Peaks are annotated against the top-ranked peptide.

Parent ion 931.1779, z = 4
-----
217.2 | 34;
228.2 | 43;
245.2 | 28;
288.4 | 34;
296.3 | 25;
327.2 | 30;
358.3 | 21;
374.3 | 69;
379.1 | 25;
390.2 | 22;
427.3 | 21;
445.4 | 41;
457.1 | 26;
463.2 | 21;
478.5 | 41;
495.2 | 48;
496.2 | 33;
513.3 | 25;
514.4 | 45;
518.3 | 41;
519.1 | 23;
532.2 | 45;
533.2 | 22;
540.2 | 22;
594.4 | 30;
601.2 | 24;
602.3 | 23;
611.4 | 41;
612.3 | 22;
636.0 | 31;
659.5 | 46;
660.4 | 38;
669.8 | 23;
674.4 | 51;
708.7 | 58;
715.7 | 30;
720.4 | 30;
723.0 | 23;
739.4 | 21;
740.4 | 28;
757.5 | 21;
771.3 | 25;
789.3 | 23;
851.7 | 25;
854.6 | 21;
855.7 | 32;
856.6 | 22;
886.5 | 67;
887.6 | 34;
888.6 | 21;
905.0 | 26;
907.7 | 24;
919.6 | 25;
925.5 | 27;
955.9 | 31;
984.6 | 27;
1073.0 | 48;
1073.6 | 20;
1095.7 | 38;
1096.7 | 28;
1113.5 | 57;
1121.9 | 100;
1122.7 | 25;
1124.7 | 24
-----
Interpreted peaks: y2 at 288.4 | y4 at 518.3 | y6 at 674.4 | y7 at 789.3 | y8 at 886.5 | y10 at 1124.7 | b2 at 228.2 | b3 at 327.2 | b5 at 513.3 | b7 at 740.4 | b9 at 984.6 | b10 at 1113.5 | b6-H2O at 594.4 | y16²⁺ or b17-H2O²⁺ at 905.0 | y20²⁺ or y21-H3PO4²⁺ at 1121.9 | y8+i at 887.6
Candidate peptides:
#1 QVVSVVQDEEVGLPFEASPES(ph)PPPAS(ph)PDGVTEIR - 65%
#2 QVVSVVQDEEVGLPFEAS(ph)PESPPPAS(ph)PDGVTEIR - 30%
Source protein: Protein Niban 2 (NIBAN2, Q96TA1) | Position in protein: 621-654 | Organism: Homo sapiens

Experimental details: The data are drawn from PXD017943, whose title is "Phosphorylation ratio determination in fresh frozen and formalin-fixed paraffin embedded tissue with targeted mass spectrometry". Sampled organism(s): Homo sapiens. Measured on Orbitrap Fusion Lumos. Fragment m/z values are accurate only to about 0.5.